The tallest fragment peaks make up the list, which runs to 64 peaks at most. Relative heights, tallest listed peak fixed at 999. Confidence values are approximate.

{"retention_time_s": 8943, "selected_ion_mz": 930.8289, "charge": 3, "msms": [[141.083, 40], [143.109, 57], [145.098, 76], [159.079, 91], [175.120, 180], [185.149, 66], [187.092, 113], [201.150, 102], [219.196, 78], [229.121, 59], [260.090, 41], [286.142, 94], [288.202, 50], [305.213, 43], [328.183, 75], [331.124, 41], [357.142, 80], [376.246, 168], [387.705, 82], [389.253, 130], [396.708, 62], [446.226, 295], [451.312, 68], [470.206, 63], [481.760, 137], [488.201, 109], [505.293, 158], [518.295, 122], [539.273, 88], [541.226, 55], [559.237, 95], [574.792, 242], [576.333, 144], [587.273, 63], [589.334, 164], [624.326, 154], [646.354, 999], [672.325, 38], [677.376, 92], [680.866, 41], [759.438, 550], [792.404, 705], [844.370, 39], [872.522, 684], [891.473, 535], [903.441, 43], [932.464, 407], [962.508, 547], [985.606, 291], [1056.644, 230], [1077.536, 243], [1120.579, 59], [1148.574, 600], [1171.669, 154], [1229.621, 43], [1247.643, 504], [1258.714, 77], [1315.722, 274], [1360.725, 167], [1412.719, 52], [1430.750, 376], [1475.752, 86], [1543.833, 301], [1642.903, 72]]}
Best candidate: (+304.21)-AEATDVAN(+0.98)AVLDGSDAILLGAETLR
How sure: 99%
Other candidates: none
Mods: an iTRAQ 8-plex tag on the N-terminus and deamidation on N8
Precursor error: +1.7 ppm
Backbone bonds with an ion: 24 of 24
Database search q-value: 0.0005
Precursor neutral mass: 2789.465 Da
Order not fixed by the main ion series: none
Fragment matches: 175.120 (y1); 288.202 (y2); 389.253 (y3); 518.295 (y4); 589.334 (y5); 646.354 (y6); 759.438 (y7); 872.522 (y8); 985.606 (y9); 1056.644 (y10); 1171.669 (y11); 1258.714 (y12); 1315.722 (y13); 1430.750 (y14); 1543.833 (y15); 1642.903 (y16); 376.246 (b1); 505.293 (b2); 576.333 (b3); 677.376 (b4); 792.404 (b5); 891.473 (b6); 962.508 (b7); 1077.536 (b8); 1148.574 (b9); 1247.643 (b10); 1360.725 (b11); 1475.752 (b12); 1229.621 (b10-H2O); 1120.579 (a9); 229.121 (int. LD); 260.090 (int. DGS); 286.142 (int. DVA); 331.124 (int. GSDA); 305.213 (cleaved tag)

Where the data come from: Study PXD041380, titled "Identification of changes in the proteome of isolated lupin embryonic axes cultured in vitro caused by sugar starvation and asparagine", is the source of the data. Species listed for the study: Lupinus albus and Lupinus mutabilis. Sample conditions: material: embryonic axes; time: 96 h in vitro culture; medium: Heller medium. Cleaved with trypsin. The measurements were made on Q Exactive.